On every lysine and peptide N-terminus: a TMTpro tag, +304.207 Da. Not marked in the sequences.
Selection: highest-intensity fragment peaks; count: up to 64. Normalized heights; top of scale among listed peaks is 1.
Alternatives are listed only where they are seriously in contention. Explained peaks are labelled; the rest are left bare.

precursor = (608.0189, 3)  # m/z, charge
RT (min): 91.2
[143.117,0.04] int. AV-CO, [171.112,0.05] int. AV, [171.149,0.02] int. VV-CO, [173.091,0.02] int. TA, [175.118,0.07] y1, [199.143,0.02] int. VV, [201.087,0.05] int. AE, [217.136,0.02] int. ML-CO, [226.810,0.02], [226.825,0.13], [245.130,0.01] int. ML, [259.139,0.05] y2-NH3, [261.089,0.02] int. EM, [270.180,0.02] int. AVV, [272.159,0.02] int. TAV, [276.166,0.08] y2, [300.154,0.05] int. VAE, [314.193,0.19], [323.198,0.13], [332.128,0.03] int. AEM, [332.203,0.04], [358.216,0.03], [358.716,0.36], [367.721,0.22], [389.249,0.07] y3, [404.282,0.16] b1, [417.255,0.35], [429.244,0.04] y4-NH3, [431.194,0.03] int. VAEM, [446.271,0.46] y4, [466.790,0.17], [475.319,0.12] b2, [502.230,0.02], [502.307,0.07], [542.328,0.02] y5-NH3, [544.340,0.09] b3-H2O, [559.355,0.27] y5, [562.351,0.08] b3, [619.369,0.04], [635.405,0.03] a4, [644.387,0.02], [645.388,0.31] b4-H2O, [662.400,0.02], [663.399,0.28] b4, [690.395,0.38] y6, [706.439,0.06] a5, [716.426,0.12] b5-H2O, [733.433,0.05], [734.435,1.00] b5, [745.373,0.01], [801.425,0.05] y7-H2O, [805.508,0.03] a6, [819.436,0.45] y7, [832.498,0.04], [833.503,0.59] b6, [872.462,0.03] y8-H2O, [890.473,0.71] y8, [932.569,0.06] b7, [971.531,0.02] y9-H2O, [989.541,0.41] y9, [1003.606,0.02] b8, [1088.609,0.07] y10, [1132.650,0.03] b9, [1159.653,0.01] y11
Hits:
1. VASTAVVAEMLGLTR, 99%
Modified residues: only the fixed ones
Formula: C73[13C]7H141N19[15N]2O24S
Error: -0.3 ppm
Cleavages seen: 14 of 14
Neutral mass: 1821.035 Da
Stretches of unproven order: none

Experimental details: Protease for the digest: trypsin. Analysis was carried out on Orbitrap Fusion Lumos.